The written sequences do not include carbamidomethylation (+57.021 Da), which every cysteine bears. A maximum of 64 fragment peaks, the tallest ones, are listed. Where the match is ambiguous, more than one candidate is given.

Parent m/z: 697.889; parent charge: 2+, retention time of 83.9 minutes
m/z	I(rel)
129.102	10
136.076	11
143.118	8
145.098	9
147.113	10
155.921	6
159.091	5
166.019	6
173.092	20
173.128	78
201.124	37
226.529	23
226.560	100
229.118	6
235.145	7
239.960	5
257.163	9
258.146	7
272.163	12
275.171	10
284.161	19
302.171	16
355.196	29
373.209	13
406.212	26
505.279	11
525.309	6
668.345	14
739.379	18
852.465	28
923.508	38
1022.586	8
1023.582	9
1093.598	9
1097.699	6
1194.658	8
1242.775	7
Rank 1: SITAVALAYVMQK
Probability correct: 98%
Competing matches: none in contention
Modifications: none; Chemical formula: C63H107N15O18S; Explained intensity: 68%; Cleavages seen: 11 of 12
Identified fragments:
mz,ion
129.102,y1-H2O
136.076,immonium Y
145.098,internal TA-CO
147.113,y1
173.092,internal TA
173.128,a2
201.124,b2
257.163,y2-H2O
258.146,y2-NH3
275.171,y2
284.161,b3-H2O
302.171,b3
355.196,b4-H2O
373.209,b4
406.212,y3
505.279,y4
525.309,b6-H2O
668.345,y5
739.379,y6
852.465,y7
923.508,y8
1093.598,y10
1194.658,y11

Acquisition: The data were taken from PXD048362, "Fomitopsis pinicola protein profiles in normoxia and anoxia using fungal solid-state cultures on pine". The sample material stems from Fomitopsis pinicola. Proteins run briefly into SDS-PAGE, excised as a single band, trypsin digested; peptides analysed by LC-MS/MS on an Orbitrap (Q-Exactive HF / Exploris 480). For digestion, trypsin was used. Tandem mass spectra were obtained on Orbitrap Exploris 480.